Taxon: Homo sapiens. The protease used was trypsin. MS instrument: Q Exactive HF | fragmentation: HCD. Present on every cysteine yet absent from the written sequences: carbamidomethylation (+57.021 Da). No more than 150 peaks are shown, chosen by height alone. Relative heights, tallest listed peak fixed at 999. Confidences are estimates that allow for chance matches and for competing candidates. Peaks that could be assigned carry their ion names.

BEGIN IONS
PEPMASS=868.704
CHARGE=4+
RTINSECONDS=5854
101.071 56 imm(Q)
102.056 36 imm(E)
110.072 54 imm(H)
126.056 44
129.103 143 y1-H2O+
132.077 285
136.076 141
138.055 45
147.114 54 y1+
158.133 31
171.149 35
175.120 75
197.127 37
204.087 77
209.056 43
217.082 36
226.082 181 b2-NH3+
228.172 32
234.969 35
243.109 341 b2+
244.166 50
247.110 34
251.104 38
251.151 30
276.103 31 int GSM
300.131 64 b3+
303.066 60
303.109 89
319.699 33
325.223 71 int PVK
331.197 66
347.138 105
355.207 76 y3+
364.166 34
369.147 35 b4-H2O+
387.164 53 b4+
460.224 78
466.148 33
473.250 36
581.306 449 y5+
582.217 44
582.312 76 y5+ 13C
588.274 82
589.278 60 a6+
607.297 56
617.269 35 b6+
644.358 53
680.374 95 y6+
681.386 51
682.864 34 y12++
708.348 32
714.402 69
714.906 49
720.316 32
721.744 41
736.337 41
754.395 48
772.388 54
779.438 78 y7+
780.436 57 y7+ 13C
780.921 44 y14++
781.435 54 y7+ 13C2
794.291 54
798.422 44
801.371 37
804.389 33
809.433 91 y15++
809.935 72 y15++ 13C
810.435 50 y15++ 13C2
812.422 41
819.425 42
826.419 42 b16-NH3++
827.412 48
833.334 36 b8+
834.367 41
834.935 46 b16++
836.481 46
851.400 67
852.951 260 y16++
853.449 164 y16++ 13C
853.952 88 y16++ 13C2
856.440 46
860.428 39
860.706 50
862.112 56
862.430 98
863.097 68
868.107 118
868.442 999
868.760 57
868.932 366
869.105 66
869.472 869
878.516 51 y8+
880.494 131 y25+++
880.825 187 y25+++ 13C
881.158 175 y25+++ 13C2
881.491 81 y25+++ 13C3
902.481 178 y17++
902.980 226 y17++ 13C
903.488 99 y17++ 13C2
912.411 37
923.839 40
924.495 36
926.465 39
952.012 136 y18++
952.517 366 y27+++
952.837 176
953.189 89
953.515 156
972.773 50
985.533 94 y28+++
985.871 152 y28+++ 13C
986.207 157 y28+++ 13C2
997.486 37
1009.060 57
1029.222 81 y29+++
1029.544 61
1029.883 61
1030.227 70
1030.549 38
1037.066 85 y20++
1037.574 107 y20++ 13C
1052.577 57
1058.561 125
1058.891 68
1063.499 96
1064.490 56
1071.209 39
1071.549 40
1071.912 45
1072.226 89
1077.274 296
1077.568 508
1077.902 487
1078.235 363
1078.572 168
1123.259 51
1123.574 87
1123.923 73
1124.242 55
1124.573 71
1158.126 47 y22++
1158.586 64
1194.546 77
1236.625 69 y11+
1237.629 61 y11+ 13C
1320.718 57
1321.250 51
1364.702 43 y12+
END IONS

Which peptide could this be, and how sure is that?
  NQGSMVSEPVKNQGLVVSGPVKDQDVVVPEHAK	99%